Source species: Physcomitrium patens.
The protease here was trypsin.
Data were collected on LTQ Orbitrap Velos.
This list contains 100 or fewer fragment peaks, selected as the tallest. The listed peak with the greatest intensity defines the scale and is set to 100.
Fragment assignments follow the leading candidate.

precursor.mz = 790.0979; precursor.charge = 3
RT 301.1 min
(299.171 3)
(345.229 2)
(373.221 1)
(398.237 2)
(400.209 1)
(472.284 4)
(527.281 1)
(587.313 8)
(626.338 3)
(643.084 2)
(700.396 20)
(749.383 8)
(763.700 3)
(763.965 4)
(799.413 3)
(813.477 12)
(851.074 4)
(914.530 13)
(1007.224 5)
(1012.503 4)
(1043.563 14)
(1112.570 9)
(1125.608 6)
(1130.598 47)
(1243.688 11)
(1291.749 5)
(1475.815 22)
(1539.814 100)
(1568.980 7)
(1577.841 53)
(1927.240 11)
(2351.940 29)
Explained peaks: y3 = 373.221; y4 = 472.284; y5 = 587.313; y6 = 700.396; y7 = 813.477; y8 = 914.530; y9 = 1043.563; y10 = 1130.598; y11 = 1243.688; b3 = 299.171; b4 = 398.237; b5 = 527.281; b10 = 1012.503
Sequences that fit:
* NALVEVNQSGLISETLIDVTPR, 0.99
Modified residues: none
Calculated monoisotopic mass: 2367.2646 Da
Precursor error: +3.1 ppm
Intensity explained: 34%
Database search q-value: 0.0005
Observed mass: 2367.272 Da